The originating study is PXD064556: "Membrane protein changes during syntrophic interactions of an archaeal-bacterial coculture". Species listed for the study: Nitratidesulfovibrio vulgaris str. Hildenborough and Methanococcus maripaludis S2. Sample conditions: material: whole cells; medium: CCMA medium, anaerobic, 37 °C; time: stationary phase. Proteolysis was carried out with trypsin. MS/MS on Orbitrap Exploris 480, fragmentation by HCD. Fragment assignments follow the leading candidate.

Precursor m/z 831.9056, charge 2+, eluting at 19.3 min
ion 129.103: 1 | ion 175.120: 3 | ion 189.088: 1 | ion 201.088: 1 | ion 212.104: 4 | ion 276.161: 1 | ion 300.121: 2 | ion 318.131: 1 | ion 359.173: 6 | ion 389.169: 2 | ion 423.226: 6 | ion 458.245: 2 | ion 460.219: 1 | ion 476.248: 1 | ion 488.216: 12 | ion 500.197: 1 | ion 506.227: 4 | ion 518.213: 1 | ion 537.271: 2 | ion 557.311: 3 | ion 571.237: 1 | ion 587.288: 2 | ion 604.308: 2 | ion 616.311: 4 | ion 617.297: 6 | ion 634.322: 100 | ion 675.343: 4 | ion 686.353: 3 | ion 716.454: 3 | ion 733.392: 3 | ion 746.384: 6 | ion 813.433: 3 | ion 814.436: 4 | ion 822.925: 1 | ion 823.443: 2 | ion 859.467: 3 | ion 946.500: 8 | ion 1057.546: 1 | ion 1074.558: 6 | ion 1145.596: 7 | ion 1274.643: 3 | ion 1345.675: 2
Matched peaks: y1+ (175.12), b2+ (189.09), b3-H2O+ (300.12), b3+ (318.13), b4+ (389.17), y4+ (476.25), b5-H2O+ (500.20), b5+ (518.21), b6-H2O+ (571.24), y5+ (604.31), y6+ (675.34), y7+ (746.38), y8+ (859.47), y9+ (946.50), y10+ (1074.56), y11+ (1145.60), y12+ (1274.64), y13+ (1345.68)
Proposed peptide: TSEAEAQSLAAQEATR
Reliability: confident, 99%
Elemental formula: C66H111N21O29
Monoisotopic mass: 1661.7857 Da
Matched intensity: 24%
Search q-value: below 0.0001
Protein: Methyl-accepting chemotaxis protein (DVU_0645, Q72ED3)
Position in protein: 364-379
Neutral mass: 1661.797 Da